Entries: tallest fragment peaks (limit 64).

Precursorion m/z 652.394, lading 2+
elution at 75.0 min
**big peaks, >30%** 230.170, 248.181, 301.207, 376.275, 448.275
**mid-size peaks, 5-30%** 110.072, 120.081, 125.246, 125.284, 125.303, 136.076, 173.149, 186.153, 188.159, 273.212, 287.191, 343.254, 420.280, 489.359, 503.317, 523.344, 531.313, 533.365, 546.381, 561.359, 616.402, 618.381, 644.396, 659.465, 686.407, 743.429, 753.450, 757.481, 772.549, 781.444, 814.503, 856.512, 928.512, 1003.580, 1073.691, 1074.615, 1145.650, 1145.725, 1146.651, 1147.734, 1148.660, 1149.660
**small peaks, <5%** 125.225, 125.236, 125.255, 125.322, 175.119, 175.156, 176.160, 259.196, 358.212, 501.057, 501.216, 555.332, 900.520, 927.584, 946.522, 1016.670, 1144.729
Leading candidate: (tmt)-AFLGYFK(tmt)
Chance of being right: 0.99
Formula: C60[13C]8H100N10[15N]2O13
Calculated monoisotopic mass: 1302.7742 Da
Intensity explained: 52%
Cleavages seen: 6 of 6
Taxon: Gadus morhua
Peak identities:
Imm-F: 120.081
Imm-Y: 136.076
intact tag: 230.170
a(1): 273.212
b(1): 301.207
y(1): 376.275
a(2): 420.280
b(2): 448.275
y(2): 523.344
a(3): 533.365
b(3): 561.359
b(4): 618.381
y(3): 686.407
y(4): 743.429
a(5): 753.450
b(5): 781.444
y(5): 856.512
a(6): 900.520
b(6): 928.512
y(6): 1003.580
Apparently also in the isolation window: (tmt)-GPFLLGIK(tmt) [z=2] - y(2) 489.359, b(3) 531.313, y(3) 546.381, b(4) 644.396, y(4) 659.465, b(5) 757.481, y(5) 772.549, b(6) 814.503, b(7) 927.584, y(7) 1016.670

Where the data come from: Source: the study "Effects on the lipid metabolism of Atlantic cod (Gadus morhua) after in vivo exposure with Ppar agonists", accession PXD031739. The sample was obtained from Gadus morhua. Conditions of this sample: material: liver. Digested with trypsin. For these measurements the instrument was Q Exactive and fragmentation was done by HCD.